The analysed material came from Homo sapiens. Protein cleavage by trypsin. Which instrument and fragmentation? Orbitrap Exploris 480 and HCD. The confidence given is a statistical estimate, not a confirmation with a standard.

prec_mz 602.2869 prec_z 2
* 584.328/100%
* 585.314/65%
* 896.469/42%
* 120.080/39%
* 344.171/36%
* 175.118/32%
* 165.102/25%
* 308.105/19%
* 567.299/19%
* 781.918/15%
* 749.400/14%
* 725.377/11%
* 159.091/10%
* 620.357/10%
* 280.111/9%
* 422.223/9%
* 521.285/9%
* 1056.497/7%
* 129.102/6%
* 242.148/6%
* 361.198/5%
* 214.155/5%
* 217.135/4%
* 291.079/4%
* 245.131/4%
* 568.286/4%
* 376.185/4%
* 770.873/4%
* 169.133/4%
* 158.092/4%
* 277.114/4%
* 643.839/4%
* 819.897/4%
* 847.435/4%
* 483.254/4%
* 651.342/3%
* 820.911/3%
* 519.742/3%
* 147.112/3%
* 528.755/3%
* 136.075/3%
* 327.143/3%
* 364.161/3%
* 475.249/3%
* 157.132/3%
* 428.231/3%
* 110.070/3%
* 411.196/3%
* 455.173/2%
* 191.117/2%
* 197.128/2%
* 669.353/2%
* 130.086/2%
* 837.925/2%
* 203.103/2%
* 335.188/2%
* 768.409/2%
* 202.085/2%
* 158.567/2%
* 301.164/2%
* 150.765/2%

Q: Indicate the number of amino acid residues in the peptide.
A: Residues: 10.

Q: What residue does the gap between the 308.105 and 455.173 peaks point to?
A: The observed gap, 147.068, agrees with the residue mass of phenylalanine (F), 147.068.

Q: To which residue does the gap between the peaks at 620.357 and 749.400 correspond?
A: The spacing of 129.043 matches glutamate (E), whose residue mass is 129.043.

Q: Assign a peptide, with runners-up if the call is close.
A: FC(cam)FEVVSTSK - very strong, 99%

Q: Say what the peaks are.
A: {"896.469": "y8", "120.080": "immonium F", "308.105": "b2", "749.400": "y7", "620.357": "y6", "280.111": "a2", "422.223": "y4", "521.285": "y5", "1056.497": "y9", "129.102": "y1-H2O", "376.185": "int(FEV)", "519.742": "y9-H2O 2+", "147.112": "y1", "528.755": "y9 2+", "455.173": "b3", "130.086": "y1-NH3", "335.188": "y3"}

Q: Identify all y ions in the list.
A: y1, y3, y4, y5, y6, y7, y8 and y9.

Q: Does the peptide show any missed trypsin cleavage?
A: There are none.

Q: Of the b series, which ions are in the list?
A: b2 and b3.

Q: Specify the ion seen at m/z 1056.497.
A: m/z 1056.497: y9, the last 9 residues (CFEVVSTSK), charge 1+.